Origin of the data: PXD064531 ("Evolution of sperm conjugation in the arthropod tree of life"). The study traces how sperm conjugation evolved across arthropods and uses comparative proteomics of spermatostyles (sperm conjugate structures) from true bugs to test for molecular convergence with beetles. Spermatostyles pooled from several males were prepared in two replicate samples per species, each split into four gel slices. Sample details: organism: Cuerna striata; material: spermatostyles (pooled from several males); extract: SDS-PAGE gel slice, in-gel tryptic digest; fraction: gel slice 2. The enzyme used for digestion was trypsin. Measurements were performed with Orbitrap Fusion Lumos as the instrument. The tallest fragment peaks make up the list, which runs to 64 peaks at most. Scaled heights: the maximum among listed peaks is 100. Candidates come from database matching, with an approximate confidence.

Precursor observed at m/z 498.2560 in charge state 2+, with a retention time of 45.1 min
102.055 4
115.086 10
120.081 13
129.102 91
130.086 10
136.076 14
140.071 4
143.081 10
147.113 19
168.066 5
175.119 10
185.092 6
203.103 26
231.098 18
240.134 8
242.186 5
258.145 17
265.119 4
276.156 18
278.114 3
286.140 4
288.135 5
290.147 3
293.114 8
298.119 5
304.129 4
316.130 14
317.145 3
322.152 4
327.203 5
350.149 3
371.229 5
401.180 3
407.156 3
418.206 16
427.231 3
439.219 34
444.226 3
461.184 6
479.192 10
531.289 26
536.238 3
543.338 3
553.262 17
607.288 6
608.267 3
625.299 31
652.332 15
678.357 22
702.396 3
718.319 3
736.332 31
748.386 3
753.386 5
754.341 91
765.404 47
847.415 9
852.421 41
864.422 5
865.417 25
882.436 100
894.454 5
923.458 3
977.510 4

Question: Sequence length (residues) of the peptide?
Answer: The peptide is 8 residues long.

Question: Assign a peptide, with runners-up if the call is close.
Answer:
1) TELVNYEK: 99%

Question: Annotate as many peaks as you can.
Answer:
147.113,y1+
276.156,y2+
439.219,y3+
553.262,y4+
652.332,y5+
894.454,y7+
231.098,b2+
129.102,y1-H2O+
130.086,y1-NH3+
258.145,y2-H2O+
536.238,y4-NH3+
748.386,y6-NH3+
203.103,a2+
327.203,int(LVN)
407.156,int(NYE)
102.055,Imm-E
136.076,Imm-Y
Further peaks fit a co-eluting peptide: IKEWYEK [z=2] - b2+ 242.186, b3+ 371.229, y4+ 625.299, y5+ 754.341, y6+ 882.436